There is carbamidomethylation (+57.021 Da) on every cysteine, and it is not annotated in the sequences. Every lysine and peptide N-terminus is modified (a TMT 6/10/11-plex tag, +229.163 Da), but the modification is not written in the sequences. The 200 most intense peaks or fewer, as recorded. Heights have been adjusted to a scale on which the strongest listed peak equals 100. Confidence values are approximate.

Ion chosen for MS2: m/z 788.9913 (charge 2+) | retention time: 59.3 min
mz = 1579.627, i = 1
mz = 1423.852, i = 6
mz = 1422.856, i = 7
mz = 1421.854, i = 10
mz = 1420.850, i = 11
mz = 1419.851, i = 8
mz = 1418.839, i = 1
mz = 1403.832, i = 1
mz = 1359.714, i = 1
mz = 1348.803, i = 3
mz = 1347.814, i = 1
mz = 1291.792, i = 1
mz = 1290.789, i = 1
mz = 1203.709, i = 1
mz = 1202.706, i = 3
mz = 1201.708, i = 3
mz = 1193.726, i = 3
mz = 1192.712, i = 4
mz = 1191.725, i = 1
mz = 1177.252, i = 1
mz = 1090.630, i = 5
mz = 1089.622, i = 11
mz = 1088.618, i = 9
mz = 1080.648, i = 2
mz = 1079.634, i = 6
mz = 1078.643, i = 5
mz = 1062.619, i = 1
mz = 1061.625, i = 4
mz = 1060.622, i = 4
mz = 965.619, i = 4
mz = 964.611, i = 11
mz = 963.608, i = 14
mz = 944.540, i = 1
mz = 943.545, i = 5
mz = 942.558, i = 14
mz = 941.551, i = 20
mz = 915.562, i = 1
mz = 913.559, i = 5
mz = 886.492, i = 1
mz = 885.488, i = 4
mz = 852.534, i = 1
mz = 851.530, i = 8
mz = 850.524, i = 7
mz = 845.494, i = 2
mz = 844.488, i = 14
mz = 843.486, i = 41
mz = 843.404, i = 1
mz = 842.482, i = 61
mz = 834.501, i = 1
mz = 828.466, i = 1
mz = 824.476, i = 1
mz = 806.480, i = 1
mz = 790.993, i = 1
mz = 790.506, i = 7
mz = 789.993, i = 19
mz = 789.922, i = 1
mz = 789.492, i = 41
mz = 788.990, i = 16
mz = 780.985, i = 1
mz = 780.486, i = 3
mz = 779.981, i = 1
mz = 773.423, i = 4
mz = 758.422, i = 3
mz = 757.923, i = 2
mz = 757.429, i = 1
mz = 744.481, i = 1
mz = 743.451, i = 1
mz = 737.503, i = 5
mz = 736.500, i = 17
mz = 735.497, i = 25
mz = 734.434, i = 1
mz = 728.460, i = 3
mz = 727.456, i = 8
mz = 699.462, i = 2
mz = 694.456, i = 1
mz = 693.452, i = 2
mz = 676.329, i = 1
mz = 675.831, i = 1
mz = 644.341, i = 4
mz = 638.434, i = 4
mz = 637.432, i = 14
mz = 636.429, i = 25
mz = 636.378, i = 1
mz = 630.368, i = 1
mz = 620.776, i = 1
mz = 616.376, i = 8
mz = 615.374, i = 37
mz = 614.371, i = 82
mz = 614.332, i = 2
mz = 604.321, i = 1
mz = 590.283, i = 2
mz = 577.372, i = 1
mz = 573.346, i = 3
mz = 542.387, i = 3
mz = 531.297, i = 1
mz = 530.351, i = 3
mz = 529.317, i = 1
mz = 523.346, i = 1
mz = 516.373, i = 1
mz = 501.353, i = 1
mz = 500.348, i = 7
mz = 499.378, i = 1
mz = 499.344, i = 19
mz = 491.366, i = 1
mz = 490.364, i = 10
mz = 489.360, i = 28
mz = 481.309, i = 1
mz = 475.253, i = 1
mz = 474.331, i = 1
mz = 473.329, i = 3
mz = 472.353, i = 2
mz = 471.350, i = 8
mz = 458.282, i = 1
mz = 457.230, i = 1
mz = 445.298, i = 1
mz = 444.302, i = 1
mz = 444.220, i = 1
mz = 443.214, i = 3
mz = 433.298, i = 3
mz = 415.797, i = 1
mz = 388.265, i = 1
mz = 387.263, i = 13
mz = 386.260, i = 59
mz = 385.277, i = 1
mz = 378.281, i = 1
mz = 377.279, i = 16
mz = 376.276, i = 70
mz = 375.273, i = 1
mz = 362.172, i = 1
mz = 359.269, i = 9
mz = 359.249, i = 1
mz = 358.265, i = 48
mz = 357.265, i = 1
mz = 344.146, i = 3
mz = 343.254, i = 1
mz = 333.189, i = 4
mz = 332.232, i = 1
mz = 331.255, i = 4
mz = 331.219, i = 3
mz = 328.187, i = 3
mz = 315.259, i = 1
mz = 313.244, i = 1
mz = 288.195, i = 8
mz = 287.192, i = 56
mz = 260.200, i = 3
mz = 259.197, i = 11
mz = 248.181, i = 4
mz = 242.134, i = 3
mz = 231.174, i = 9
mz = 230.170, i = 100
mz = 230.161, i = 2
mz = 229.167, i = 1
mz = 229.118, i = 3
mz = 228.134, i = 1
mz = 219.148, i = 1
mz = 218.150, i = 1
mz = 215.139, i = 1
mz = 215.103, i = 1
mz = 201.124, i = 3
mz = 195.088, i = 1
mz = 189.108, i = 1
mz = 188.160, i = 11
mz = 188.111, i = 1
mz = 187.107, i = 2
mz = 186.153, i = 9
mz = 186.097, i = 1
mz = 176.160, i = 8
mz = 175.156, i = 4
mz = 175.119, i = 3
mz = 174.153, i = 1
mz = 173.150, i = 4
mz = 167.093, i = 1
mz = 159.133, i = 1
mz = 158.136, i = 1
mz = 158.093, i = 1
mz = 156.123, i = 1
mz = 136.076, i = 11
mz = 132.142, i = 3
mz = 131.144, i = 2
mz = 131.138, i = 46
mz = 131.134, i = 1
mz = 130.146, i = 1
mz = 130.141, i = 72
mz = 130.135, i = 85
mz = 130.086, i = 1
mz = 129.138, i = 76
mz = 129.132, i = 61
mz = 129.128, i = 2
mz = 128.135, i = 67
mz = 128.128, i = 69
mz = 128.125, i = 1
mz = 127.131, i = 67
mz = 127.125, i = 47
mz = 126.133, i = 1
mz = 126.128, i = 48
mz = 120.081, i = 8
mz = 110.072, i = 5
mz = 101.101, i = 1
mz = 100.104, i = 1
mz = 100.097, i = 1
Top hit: GVIDLDVFLK
Assignment confidence: high, 99%
Modified residues: only the fixed ones; Theoretical neutral mass: 1575.9642 Da; Bond coverage: 9 of 9; Organism: Mus musculus; Order taken from the database: none
Assignments: y(1) at 376.276, y(2) at 489.360, y(3) at 636.429, y(4) at 735.497, y(5) at 850.524, y(6) at 963.608, y(7) at 1078.643, y(8) at 1191.725, y(9) at 1290.789, b(1) at 287.192, b(2) at 386.260, b(3) at 499.344, b(4) at 614.371, b(5) at 727.456, b(6) at 842.482, b(7) at 941.551, b(8) at 1088.618, b(9) at 1201.708, y(1)-NH3 at 359.249, y(7)-H2O at 1060.622, b(6)-H2O at 824.476, a(1) at 259.197, a(2) at 358.265, a(3) at 471.350, a(5) at 699.462, a(7) at 913.559, precursor-H2O++ at 779.981, precursor++ at 788.990, DV-CO internal at 187.107, ID-CO internal at 201.124, DV internal at 215.103, ID internal at 229.118, VID internal at 328.187, DLD internal at 344.146, DVF internal at 362.172, DLDV internal at 443.214, IDLD internal at 457.230, LDVF internal at 475.253, imm(F) at 120.081, cleaved tag at 230.170, reporter ion at 126.128, reporter ion at 126.133, reporter ion at 127.125, reporter ion at 127.131, reporter ion at 128.125, reporter ion at 128.128, reporter ion at 128.135, reporter ion at 129.128, reporter ion at 129.132, reporter ion at 129.138, reporter ion at 130.135, reporter ion at 130.141, reporter ion at 130.146, reporter ion at 131.134, reporter ion at 131.138, reporter ion at 131.144, reporter ion iso1 at 132.142, cleaved tag iso1 at 231.174, a(1) iso1 at 260.200, b(1) iso1 at 288.195, a(2) iso1 at 359.269, y(1) iso1 at 377.279, y(1) iso2 at 378.281, b(2) iso1 at 387.263, b(2) iso2 at 388.265, DLDV internal iso1 at 444.220, a(3) iso1 at 472.353, y(2) iso1 at 490.364, y(2) iso2 at 491.366, b(3) iso1 at 500.348, b(3) iso2 at 501.353, b(4) iso1 at 615.374, b(4) iso2 at 616.376, y(3) iso1 at 637.432, y(3) iso2 at 638.434, b(5) iso1 at 728.460, y(4) iso1 at 736.500, y(4) iso2 at 737.503, b(6) iso1 at 843.486, b(6) iso2 at 844.488, b(6) iso3 at 845.494, y(5) iso1 at 851.530, y(5) iso2 at 852.534, b(7) iso1 at 942.558, y(6) iso1 at 964.611, y(6) iso2 at 965.619, y(7)-H2O iso1 at 1061.625, y(7)-H2O iso2 at 1062.619, b(8) iso1 at 1089.622, b(8) iso2 at 1090.630, b(9) iso1 at 1202.706, b(9) iso2 at 1203.709, y(9) iso1 at 1291.792

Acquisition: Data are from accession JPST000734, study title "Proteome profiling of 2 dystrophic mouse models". Sample species: Mus musculus. Sample details: strain: C57BL/6 background; material: tibialis anterior muscle; health: mixed: healthy and Duchenne muscular dystrophy models; time: 80 weeks of age; multiplexed genotypes: wild type, mdx, mdx52 (3 mice each); fraction: IEF fraction 34. The protein sample was treated with trypsin for digestion. Spectra were acquired by HCD fragmentation; the instrument was Q Exactive.